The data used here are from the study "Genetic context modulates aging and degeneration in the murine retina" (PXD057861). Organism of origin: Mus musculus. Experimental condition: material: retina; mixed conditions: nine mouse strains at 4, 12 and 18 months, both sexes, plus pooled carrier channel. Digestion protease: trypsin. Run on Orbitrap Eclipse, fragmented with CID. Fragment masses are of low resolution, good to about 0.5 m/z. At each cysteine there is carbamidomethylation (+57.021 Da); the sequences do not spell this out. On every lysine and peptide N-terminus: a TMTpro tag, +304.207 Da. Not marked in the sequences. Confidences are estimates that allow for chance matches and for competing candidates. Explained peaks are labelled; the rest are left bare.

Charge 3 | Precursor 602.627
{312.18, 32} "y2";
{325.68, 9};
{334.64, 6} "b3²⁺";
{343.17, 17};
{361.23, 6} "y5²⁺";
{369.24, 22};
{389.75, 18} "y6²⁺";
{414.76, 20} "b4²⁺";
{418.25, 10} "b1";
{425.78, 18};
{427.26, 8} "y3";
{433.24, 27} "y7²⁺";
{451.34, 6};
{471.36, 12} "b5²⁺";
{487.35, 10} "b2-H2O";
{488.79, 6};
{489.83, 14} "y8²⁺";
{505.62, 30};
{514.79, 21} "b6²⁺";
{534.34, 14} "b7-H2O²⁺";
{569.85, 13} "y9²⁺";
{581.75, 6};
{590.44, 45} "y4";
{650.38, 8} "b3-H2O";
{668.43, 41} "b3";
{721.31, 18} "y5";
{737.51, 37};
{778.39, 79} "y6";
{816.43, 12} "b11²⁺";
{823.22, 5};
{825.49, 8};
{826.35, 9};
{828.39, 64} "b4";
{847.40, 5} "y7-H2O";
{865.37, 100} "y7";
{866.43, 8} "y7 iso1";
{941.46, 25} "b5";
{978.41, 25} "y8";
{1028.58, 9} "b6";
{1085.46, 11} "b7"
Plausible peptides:
1. LSYCLSGMYDHR (99%)
PTMs: only the fixed ones; Calculated mass: 1804.8561 Da; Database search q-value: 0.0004; Protein: Heterogeneous nuclear ribonucleoprotein F (Hnrnpf, Q9Z2X1); Residues: 264-275; Organism: Mus musculus; Observed mass: 1804.859 Da; Cleavage: one end was not made by the enzyme; Stretches of unproven order: S2-Y3